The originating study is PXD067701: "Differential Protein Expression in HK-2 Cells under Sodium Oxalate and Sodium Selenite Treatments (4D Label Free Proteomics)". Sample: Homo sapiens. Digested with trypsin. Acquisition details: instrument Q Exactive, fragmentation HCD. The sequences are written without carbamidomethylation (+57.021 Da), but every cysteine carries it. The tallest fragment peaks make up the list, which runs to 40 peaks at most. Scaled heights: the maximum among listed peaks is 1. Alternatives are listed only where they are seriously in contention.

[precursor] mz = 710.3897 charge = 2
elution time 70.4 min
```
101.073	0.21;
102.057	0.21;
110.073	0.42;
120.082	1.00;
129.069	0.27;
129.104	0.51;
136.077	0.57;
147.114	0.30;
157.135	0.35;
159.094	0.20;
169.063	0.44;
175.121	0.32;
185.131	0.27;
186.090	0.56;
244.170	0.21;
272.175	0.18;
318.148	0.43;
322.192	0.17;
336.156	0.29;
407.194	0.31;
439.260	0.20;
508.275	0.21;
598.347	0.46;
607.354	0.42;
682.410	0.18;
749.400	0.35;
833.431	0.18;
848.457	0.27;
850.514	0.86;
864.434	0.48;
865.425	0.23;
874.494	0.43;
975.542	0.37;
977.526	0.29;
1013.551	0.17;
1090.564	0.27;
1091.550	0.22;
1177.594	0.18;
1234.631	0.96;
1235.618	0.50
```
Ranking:
* STFAYPAPLEVPK (99%)
Modified residues: none; From protein: 26S proteasome non-ATPase regulatory subunit 1 (PSMD1, Q99460); Taxon: Homo sapiens; Neutral mass: 1418.765 Da; Peptide ends: one end was not made by the enzyme; Stretches of unproven order: S1-F3, P6-A7, P8-V11
Peak assignments: 147.114 -> y1+, 244.170 -> y2+, 682.410 -> y6+, 850.514 -> y8+, 1013.551 -> y9+, 336.156 -> b3+, 407.194 -> b4+, 129.104 -> y1-H2O+, 318.148 -> b3-H2O+, 508.275 -> PAPLE internal, 102.057 -> immonium E, 120.082 -> immonium F, 136.077 -> immonium Y